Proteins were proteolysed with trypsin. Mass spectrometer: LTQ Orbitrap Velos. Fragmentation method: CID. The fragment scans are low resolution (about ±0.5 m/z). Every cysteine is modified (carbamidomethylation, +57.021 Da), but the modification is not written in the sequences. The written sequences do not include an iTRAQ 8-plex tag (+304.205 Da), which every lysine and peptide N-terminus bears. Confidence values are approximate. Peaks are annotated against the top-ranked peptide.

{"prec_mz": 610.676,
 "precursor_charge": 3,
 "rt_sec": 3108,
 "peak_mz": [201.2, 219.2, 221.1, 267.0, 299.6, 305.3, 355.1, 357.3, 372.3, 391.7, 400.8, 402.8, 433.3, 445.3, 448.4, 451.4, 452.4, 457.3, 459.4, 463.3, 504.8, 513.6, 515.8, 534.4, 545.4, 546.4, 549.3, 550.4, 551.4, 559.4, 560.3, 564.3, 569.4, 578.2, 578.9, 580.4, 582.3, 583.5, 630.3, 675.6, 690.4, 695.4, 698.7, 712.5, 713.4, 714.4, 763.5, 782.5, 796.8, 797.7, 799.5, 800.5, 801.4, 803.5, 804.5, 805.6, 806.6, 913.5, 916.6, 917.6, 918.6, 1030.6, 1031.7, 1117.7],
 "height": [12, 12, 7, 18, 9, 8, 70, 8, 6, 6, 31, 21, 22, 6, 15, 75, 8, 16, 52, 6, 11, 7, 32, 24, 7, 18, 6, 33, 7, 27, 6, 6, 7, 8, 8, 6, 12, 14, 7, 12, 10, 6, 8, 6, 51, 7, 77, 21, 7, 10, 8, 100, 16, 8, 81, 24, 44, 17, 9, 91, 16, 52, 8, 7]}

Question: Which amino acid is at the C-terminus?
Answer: Lysine, written K.

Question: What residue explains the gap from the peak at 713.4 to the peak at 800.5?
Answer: The gap comes to 87.1. The residue that fits is serine (S), residue mass 87.0.

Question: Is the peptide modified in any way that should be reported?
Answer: Yes, as follows: oxidation on M9.

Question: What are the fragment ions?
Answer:
  800.5 y4
  917.6 b5
  804.5 b4
  451.4 y1
  459.4 b5++
  1030.6 b6
  713.4 y3
  550.4 b7-H2O++
  515.8 b6++
  400.8 y4++
  559.4 b7++
  805.6 b4 iso1
  433.3 b1
  782.5 y4-H2O
  402.8 b4++
  546.4 b2
  913.5 y5
  801.4 y4 iso1
  457.3 y5++
  918.6 b5 iso1
  448.4 y5-H2O++
  675.6 b3
  504.8 y6-H2O++
  690.4 b9++ or y9-H2O++
  1031.7 b6 iso1
  452.4 y1 iso1
  357.3 y3++
  1117.7 b7
  714.4 y3 iso1
  569.4 y7-H2O++
  580.4 y2-H2O
  695.4 y3-H2O

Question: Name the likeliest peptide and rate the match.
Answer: QLEELLSDM(+15.99)K (confidence 99%)

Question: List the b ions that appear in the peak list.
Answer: b1, b2, b3, b4, b5, b6 and b7.

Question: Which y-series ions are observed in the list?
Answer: y1, y3, y4 and y5.

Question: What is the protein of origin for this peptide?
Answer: Chromodomain-helicase-DNA-binding protein 5 (Chd5, D3ZD32, Rattus norvegicus), residues 1857 to 1866; it is shared, with other genes numbering 5.

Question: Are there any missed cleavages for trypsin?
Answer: The peptide contains none.